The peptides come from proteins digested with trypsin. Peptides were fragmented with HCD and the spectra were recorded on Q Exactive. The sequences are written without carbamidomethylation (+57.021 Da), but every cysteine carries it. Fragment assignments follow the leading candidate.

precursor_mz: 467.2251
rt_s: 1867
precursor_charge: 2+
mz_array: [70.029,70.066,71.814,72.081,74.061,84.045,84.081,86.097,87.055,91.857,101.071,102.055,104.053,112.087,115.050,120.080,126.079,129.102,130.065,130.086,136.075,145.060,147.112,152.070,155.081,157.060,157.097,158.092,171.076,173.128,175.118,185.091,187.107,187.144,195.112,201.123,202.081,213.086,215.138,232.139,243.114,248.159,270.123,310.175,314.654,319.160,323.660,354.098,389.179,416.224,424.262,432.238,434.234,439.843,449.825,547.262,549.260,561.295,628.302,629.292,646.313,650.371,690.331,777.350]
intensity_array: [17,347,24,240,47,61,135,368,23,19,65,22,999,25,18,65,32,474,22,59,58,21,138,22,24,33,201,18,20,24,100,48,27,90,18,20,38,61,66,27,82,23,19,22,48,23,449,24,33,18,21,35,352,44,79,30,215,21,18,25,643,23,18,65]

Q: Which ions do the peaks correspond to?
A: 175.118 (y1) | 434.234 (y4) | 549.260 (y5) | 646.313 (y6) | 323.660 (y6²⁺) | 777.350 (y7) | 389.179 (y7²⁺) | 157.097 (b2) | 158.092 (y1-NH3) | 416.224 (y4-H2O) | 628.302 (y6-H2O) | 629.292 (y6-NH3) | 314.654 (y6-H2O²⁺) | 270.123 (b3-H2O) | 129.102 (a2) | 185.091 (internal PD-CO) | 213.086 (internal PD) | 70.066 (immonium P) | 72.081 (immonium V) | 74.061 (immonium T) | 104.053 (immonium M) | 112.087 (immonium R-NH3)

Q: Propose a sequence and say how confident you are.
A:
1. GVMPDGTTR	0.99

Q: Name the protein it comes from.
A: S-(hydroxymethyl)glutathione dehydrogenase (SFA1, P32771), residues 125 to 133.

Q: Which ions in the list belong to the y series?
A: y1, y4, y5, y6 and y7.

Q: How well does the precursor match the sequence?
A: With a calculated m/z of 467.2266, the error comes to -3.1 ppm.